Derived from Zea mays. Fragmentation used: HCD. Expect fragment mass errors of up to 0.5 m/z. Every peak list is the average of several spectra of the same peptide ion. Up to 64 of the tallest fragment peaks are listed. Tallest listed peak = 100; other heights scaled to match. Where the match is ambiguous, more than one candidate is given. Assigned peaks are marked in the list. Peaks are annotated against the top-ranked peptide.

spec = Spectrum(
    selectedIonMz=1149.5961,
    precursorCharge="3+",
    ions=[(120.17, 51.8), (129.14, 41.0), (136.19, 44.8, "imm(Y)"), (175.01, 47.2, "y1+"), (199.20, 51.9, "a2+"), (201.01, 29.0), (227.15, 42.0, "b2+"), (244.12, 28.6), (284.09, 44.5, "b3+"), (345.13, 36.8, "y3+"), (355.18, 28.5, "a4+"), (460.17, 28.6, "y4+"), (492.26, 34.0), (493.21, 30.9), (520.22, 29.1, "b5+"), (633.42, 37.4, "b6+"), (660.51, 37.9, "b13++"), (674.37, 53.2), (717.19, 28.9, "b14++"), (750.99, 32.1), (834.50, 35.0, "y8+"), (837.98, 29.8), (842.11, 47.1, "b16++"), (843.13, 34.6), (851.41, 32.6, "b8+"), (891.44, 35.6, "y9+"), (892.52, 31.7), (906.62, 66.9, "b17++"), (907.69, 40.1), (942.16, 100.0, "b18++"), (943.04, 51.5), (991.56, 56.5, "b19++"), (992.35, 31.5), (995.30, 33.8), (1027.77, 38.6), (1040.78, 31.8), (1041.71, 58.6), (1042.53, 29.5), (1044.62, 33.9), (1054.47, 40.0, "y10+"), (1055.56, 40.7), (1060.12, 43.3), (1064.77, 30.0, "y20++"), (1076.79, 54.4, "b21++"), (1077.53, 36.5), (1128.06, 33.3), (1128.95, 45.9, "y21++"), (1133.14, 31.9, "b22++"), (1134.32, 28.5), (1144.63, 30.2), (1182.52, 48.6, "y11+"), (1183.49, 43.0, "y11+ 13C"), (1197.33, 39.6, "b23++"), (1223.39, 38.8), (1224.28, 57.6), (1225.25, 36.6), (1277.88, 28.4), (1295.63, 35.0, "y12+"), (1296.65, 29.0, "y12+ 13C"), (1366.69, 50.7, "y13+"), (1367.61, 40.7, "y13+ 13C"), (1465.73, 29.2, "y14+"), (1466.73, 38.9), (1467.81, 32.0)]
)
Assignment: ILGVHIM[+15.9949]APNAGEIIHEAVVALQYGASSEDVAR 99%
Modifications: oxidation on M7 | Elemental formula: C151H244N42O48S | Matched intensity: 53% | Residues whose order the peaks leave open: V4-H5, M7-A8, P9-G12, I15-H16, A26-E29, V31-A32